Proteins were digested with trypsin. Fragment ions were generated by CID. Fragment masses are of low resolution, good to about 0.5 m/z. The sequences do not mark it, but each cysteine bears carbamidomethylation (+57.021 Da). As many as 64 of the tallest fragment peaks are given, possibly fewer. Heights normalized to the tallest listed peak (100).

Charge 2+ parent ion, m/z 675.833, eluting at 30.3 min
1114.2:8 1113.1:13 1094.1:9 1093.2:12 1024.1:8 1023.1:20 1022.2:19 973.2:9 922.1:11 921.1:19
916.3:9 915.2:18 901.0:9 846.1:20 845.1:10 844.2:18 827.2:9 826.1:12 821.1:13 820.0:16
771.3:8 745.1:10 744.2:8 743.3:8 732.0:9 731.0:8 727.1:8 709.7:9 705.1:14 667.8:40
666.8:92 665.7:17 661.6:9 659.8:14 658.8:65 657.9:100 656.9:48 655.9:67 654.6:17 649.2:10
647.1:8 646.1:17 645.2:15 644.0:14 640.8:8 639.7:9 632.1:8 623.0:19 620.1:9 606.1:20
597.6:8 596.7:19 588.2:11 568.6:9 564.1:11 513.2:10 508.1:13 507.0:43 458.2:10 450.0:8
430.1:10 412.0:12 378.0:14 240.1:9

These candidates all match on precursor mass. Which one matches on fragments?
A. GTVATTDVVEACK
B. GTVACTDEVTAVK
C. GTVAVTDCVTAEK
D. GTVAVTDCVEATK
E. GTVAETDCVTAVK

Which one? A, GTVATTDVVEACK.

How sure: 0.99
Matched peaks: y3 = 378.0, y4 = 507.0, y5 = 606.1, y6 = 705.1, y8 = 921.1, y9 = 1022.2, y11++ = 596.7, b5 = 430.1, b7 = 646.1, b8 = 745.1, b9 = 844.2, b10 = 973.2, b5-H2O = 412.0, b8-H2O = 727.1, b9-H2O = 826.1, p-H2O++ = 666.8, y4 isotope = 508.1, b7 isotope = 647.1, b9 isotope = 845.1, y8 isotope = 922.1